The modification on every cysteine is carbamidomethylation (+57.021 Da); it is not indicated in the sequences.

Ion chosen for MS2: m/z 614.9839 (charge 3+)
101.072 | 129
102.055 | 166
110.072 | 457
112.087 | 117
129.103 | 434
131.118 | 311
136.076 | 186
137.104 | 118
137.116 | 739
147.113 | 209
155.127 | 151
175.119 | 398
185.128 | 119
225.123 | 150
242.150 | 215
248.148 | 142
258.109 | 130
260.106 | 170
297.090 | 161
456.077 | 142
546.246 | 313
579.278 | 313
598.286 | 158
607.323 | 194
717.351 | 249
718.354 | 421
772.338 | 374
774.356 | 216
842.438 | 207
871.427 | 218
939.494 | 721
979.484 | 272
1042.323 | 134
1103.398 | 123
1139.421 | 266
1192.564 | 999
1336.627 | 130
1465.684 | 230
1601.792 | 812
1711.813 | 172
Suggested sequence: LQK(+8.01)ELEDAK(+8.01)ADCAAEK(+8.01)
Reliability: 80%
What each peak is:
101.072 | 129 <immonium Q>
102.055 | 166 <immonium E>
110.072 | 457 <?>
112.087 | 117 <?>
129.103 | 434 <?>
131.118 | 311 <?>
136.076 | 186 <?>
137.104 | 118 <?>
137.116 | 739 <y1-H2O>
147.113 | 209 <?>
155.127 | 151 <y1>
175.119 | 398 <?>
185.128 | 119 <?>
225.123 | 150 <b2-NH3>
242.150 | 215 <b2>
248.148 | 142 <?>
258.109 | 130 <?>
260.106 | 170 <?>
297.090 | 161 <?>
456.077 | 142 <?>
546.246 | 313 <?>
579.278 | 313 <?>
598.286 | 158 <?>
607.323 | 194 <?>
717.351 | 249 <?>
718.354 | 421 <?>
772.338 | 374 <y7>
774.356 | 216 <?>
842.438 | 207 <?>
871.427 | 218 <?>
939.494 | 721 <?>
979.484 | 272 <y9>
1042.323 | 134 <?>
1103.398 | 123 <?>
1139.421 | 266 <?>
1192.564 | 999 <?>
1336.627 | 130 <y12>
1465.684 | 230 <y13>
1601.792 | 812 <y14>
1711.813 | 172 <?>

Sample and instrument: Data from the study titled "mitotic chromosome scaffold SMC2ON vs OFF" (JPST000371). Origin (species): Gallus gallus. The study compares the protein composition of mitotic chromosome scaffolds from chicken cells with the condensin subunit SMC2 switched on or off. It uses SILAC labelling so that both conditions are mixed and quantified within the same runs. The sample: material: mitotic chromosome scaffold; silac mix: SMC2 on versus SMC2 off. Proteins were proteolysed with trypsin. Spectrometer: LTQ Orbitrap Velos.